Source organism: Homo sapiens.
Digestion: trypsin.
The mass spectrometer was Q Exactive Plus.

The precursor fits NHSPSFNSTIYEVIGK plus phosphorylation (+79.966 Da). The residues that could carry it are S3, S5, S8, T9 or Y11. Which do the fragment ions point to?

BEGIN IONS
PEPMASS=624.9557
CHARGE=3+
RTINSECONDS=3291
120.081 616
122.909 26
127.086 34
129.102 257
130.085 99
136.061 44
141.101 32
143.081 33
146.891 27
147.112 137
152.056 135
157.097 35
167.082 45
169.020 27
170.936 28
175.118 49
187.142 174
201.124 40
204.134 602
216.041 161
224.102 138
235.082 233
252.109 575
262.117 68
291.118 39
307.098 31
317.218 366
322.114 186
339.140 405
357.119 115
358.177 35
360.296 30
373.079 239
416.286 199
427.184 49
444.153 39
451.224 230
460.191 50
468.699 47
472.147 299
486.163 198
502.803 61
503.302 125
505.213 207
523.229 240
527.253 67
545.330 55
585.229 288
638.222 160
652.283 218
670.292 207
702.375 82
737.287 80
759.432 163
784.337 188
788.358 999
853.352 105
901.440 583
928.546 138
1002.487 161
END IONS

NHSPSFNSTIY(ph)EVIGK, modified at Y11. The ions y7^2 at 451.224, y6 at 788.358 and y7 at 901.440 fit Y11 and not T9. Judged by y7^2 at 451.224, y6 at 788.358 and y7 at 901.440, the fit is to Y11 and not to S8. Judged by b5 at 523.229, y6 at 788.358 and y7 at 901.440, the fit is to Y11 and not to S5.

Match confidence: 0.99
Fragment matches:
  120.081 imm. F
  129.102 y1-H2O
  130.085 y1-NH3
  147.112 y1
  204.134 y2
  216.041 imm. Y(ph)
  235.082 b2-NH3
  252.109 b2
  262.117 b5^2
  317.218 y3
  322.114 b3-NH3
  339.140 b3
  357.119 internal IY(ph)
  373.079 internal Y(ph)E
  416.286 y4
  427.184 b8-H2O^2
  451.224 y7^2
  472.147 internal Y(ph)EV
  486.163 internal IY(ph)E
  505.213 b5-H2O
  523.229 b5
  545.330 y5
  585.229 internal IY(ph)EV
  652.283 b6-H2O
  670.292 b6
  784.337 b7
  788.358 y6
  853.352 b8-H2O
  901.440 y7
  1002.487 y8